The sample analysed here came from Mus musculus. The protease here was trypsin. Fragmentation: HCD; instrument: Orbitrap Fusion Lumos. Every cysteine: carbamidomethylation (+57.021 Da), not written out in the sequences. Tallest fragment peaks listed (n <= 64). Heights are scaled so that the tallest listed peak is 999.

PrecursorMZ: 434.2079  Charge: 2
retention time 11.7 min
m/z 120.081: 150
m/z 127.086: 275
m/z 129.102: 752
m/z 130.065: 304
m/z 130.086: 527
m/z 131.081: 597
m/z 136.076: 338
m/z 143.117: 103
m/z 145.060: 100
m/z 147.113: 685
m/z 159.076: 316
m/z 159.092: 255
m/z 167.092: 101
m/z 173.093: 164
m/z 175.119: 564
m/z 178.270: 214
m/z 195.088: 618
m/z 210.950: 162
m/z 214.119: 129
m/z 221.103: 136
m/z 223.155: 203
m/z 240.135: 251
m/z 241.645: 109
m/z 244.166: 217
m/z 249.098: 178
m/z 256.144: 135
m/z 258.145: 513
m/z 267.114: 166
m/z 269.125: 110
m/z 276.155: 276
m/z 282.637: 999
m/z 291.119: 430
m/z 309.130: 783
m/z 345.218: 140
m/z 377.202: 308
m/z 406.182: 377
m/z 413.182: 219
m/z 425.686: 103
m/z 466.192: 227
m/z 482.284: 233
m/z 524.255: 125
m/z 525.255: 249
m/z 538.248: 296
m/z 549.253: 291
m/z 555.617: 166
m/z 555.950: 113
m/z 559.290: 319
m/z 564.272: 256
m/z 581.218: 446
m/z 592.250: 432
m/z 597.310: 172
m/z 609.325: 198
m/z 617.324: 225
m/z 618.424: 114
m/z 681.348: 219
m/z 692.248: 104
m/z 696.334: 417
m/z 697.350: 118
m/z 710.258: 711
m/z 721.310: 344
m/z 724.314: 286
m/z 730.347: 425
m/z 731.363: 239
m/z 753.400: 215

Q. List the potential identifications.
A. HGNPWEK (confidence 99%)

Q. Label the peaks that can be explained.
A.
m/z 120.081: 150 ?
m/z 127.086: 275 ?
m/z 129.102: 752 y1-H2O
m/z 130.065: 304 ?
m/z 130.086: 527 y1-NH3
m/z 131.081: 597 ?
m/z 136.076: 338 ?
m/z 143.117: 103 ?
m/z 145.060: 100 ?
m/z 147.113: 685 y1
m/z 159.076: 316 ?
m/z 159.092: 255 imm W
m/z 167.092: 101 a2
m/z 173.093: 164 ?
m/z 175.119: 564 ?
m/z 178.270: 214 ?
m/z 195.088: 618 b2
m/z 210.950: 162 ?
m/z 214.119: 129 ?
m/z 221.103: 136 ?
m/z 223.155: 203 ?
m/z 240.135: 251 ?
m/z 241.645: 109 ?
m/z 244.166: 217 ?
m/z 249.098: 178 ?
m/z 256.144: 135 ?
m/z 258.145: 513 y2-H2O
m/z 267.114: 166 ?
m/z 269.125: 110 internal-GNP
m/z 276.155: 276 y2
m/z 282.637: 999 ?
m/z 291.119: 430 b3-H2O
m/z 309.130: 783 b3
m/z 345.218: 140 ?
m/z 377.202: 308 ?
m/z 406.182: 377 b4
m/z 413.182: 219 internal-PWE
m/z 425.686: 103 ?
m/z 466.192: 227 ?
m/z 482.284: 233 ?
m/z 524.255: 125 ?
m/z 525.255: 249 ?
m/z 538.248: 296 ?
m/z 549.253: 291 ?
m/z 555.617: 166 ?
m/z 555.950: 113 ?
m/z 559.290: 319 y4
m/z 564.272: 256 ?
m/z 581.218: 446 ?
m/z 592.250: 432 ?
m/z 597.310: 172 ?
m/z 609.325: 198 ?
m/z 617.324: 225 ?
m/z 618.424: 114 ?
m/z 681.348: 219 ?
m/z 692.248: 104 ?
m/z 696.334: 417 ?
m/z 697.350: 118 ?
m/z 710.258: 711 ?
m/z 721.310: 344 b6
m/z 724.314: 286 ?
m/z 730.347: 425 y6
m/z 731.363: 239 ?
m/z 753.400: 215 ?

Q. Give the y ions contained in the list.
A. y1, y2, y4 and y6.

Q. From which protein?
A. Glycogen phosphorylase, liver form (Pygl, Q9ET01), residues 186 to 192.

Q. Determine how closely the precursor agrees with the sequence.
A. Theory gives m/z 434.2090; the error is then -2.6 ppm.